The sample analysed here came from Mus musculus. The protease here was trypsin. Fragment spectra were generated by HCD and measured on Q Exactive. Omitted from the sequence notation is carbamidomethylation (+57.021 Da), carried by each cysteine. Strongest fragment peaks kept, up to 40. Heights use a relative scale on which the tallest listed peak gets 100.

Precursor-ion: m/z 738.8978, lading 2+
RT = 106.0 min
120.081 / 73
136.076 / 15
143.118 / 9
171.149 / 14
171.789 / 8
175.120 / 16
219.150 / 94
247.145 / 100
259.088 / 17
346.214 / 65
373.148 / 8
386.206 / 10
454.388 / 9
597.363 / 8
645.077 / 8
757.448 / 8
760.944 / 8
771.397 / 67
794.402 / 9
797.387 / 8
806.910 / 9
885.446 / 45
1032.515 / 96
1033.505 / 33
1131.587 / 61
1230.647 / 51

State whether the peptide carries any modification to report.
Modifications to report: none.

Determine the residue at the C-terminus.
It is arginine (R).

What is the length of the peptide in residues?
The peptide is 12 residues long.

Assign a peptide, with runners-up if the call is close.
FVVVFNPLEQER
Est. probability: 99%

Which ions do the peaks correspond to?
120.081 → F immonium
175.120 → y1
219.150 → a2
247.145 → b2
346.214 → b3
386.206 → y6²⁺
771.397 → y6
885.446 → y7
1032.515 → y8
1131.587 → y9
1230.647 → y10

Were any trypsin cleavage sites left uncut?
No missed cleavages.

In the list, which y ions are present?
y1, y6, y7, y8, y9 and y10.